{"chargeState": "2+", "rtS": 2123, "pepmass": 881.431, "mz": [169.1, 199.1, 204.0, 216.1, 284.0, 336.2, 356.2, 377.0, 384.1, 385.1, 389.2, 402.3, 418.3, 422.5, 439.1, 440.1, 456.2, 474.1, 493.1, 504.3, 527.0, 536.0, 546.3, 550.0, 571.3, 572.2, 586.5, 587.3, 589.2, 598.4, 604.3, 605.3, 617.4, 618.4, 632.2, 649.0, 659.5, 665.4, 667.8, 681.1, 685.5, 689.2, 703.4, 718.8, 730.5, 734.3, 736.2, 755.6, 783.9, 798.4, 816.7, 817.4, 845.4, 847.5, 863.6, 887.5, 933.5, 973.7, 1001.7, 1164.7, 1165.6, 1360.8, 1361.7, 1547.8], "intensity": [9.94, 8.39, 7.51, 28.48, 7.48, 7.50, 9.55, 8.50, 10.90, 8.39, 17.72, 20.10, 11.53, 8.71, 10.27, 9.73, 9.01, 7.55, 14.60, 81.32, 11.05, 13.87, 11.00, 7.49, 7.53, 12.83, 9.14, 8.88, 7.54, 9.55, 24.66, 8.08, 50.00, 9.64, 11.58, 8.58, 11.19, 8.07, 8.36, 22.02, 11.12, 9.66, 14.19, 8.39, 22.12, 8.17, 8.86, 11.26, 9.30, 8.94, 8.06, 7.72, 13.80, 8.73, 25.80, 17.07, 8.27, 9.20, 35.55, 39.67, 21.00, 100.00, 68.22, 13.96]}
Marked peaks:
- 418.3: y3
- 604.3: y4
- 703.4: y5
- 887.5: y7
- 1001.7: y8
- 1164.7: y9
- 1360.8: y11
- 681.1: y11^2
- 216.1: b2
- 402.3: b4
- 598.4: b6
- 798.4: y6-H2O
- 199.1: b2-NH3
- 384.1: b4-H2O
- 847.5: a8
- 605.3: y4 isotope
- 1165.6: y9 isotope
- 1361.7: y11 isotope
Suggested sequence: NTGEPVYNAIVWQDR, firm
Mods: none
Elemental formula: C78H116N22O25
Monoisotopic mass: 1760.8482 Da
Backbone bonds with an ion: 8 of 14
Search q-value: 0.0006

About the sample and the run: The digestion used trypsin. Fragment spectra were generated by HCD and measured on Orbitrap Fusion Lumos. Low-resolution MS/MS; allow 0.5 m/z on fragment masses.